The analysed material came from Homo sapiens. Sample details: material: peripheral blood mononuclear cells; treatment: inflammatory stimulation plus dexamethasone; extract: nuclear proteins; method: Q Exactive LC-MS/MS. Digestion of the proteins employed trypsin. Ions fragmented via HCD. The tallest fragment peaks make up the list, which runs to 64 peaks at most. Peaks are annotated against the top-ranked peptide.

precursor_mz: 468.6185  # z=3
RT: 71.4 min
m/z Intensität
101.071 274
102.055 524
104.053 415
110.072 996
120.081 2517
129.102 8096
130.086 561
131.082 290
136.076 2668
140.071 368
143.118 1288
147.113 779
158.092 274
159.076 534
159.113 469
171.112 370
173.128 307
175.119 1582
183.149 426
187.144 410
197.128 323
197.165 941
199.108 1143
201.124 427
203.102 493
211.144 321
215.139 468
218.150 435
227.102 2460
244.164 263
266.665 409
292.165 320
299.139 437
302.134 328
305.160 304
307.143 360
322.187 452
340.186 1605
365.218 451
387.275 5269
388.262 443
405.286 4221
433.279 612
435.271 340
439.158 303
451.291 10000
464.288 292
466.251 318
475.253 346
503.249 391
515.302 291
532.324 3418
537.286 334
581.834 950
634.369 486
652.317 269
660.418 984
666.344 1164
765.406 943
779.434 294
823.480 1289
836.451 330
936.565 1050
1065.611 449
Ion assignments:
mz,ion
102.055,immonium E
120.081,immonium F
136.076,immonium Y
158.092,y1-NH3
175.119,y1
266.665,y4²⁺
305.160,y2-NH3
322.187,y2
340.186,internal IPE
435.271,y3
503.249,internal PELY
515.302,y4-NH3
532.324,y4
581.834,y9²⁺
660.418,y5
823.480,y6
936.565,y7
1065.611,y8
Likeliest peptide: KIPELYKPIFR
Confidence: 99%
Next best: none in contention
Modifications: none; Molecular formula: C69H110N16O15; Monoisotopic mass: 1402.8337 Da; Mass error: +0.0 ppm; Share of listed intensity explained: 28%; Protein: Dedicator of cytokinesis protein 8 (DOCK8, Q8NF50); Residues: 2064-2074; Residues whose order the peaks leave open: K1-I2